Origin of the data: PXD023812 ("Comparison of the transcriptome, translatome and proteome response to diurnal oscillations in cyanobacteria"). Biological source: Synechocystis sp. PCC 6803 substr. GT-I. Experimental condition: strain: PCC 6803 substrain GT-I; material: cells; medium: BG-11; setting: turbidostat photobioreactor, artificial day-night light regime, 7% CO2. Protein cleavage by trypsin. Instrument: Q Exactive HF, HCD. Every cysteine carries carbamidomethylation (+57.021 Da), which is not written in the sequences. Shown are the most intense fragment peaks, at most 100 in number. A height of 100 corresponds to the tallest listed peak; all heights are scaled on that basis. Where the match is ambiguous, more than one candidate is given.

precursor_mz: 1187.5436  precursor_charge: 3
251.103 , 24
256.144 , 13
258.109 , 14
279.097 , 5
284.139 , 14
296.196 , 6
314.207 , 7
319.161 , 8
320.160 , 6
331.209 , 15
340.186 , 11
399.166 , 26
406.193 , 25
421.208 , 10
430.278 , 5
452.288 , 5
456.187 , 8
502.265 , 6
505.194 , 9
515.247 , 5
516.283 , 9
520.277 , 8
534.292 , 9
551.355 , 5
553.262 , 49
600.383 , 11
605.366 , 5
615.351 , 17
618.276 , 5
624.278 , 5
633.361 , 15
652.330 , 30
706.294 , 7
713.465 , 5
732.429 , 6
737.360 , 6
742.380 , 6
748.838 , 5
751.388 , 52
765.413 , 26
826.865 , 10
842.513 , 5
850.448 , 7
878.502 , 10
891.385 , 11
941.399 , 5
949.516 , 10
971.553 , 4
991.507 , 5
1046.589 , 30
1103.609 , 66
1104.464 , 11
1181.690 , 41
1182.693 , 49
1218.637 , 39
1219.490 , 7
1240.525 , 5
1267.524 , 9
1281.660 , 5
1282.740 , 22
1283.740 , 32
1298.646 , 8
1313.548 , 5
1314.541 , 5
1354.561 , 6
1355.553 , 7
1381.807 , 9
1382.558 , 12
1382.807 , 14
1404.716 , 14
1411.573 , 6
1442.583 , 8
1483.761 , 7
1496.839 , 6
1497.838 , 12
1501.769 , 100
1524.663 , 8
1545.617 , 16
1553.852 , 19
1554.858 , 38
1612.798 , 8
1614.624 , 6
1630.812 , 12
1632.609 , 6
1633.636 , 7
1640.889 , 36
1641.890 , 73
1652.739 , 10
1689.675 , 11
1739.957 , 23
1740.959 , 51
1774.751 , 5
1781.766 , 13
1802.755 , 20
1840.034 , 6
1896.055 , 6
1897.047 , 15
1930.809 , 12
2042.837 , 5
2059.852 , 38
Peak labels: {"251.10": "a2", "256.14": "internal PW-CO", "258.11": "internal QE", "279.10": "b2", "284.14": "internal PW", "319.16": "y3", "340.19": "internal PEI", "399.17": "internal PWD", "406.19": "y4", "421.21": "internal YSGL", "456.19": "internal PWDG", "505.19": "b4", "553.26": "y5", "618.28": "b5", "624.28": "internal PWDGPA", "652.33": "y6", "742.38": "y14-H2O++", "751.39": "y14++", "765.41": "y7", "878.50": "y8", "1046.59": "y10", "1103.61": "y11", "1104.46": "b9", "1218.64": "y12", "1219.49": "b10", "1354.56": "a11", "1355.55": "a11 isotope", "1382.56": "b11", "1404.72": "y13", "1483.76": "y14-H2O", "1501.77": "y14", "1545.62": "b12", "1612.80": "y15-H2O", "1630.81": "y15", "1689.68": "b14", "1774.75": "a15", "1802.76": "b15", "1930.81": "b16", "2042.84": "b17-NH3", "2059.85": "b17"}
Best candidate: DYPEISDFHDYYSGLQEPWDGPALLVFSDGK (prob. 99%)
PTMs: none; Molecular formula: C165H226N36O53; Calculated monoisotopic mass: 3559.6096 Da; Precursor mass error: -0.2 ppm; Matched intensity: 50%; Cleavages seen: 21 of 30; Protein: Ferredoxin-dependent glutamate synthase 2 (gltS, P55038); Observed mass: 3559.609 Da
Likely also present: LVTYGVVSGDVTPIEEIGLVGVR/2 at m/z 1186.66, with b3 314.21, y3 331.21, y4 430.28, b5 534.29, y6 600.38, b6 633.36, y7 713.47, b7 732.43, y8 842.51, y9 971.55, b10 991.51, y11 1181.69, y12 1282.74, y13 1381.81, y14 1496.84, y15 1553.85, y16 1640.89, y17 1739.96, y19 1896.06